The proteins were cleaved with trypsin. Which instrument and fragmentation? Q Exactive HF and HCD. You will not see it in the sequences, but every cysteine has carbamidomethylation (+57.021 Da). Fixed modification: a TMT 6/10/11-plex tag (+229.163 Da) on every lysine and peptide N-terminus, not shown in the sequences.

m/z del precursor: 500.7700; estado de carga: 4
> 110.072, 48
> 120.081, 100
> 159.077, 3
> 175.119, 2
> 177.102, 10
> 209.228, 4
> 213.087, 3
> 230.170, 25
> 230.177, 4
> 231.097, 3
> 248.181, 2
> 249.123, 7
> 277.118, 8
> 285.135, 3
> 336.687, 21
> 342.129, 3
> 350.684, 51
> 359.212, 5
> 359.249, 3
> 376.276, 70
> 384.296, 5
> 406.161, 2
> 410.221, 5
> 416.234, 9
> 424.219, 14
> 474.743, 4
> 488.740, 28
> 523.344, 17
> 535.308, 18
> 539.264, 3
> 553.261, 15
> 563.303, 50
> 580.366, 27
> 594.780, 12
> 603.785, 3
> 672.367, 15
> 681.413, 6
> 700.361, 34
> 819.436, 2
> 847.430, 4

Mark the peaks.
376.276 y1 +K | 523.344 y2 +F | 580.366 y3 +G | 681.413 y4 +T | 359.212 b1 +E | 416.234 b2 +G | 563.303 b3 +F | 700.361 b4 +H | 350.684 b4++ | 847.430 b5 +F | 424.219 b5++ | 488.740 b6++ +E | 553.261 b7++ +E | 603.785 b8++ +T | 359.249 y1-NH3 | 594.780 b8-H2O++ | 535.308 a3 | 672.367 a4 | 819.436 a5 | 159.077 internal TG | 213.087 internal ET-H2O | 231.097 internal ET | 249.123 internal FE-CO | 277.118 internal FE | 285.135 internal FH | 406.161 internal FEE | 110.072 imm(H) | 120.081 imm(F) | 230.170 cleaved tag

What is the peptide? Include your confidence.
EGFHFEETLTGFK, probability 0.99

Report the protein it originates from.
Phosphopentomutase (PGM2, Q96G03), residues 391 to 403.

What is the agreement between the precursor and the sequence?
Against the calculated m/z of 500.7687, the error is +2.6 ppm.

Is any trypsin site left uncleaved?
No site was missed.

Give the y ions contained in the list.
y1, y2, y3 and y4.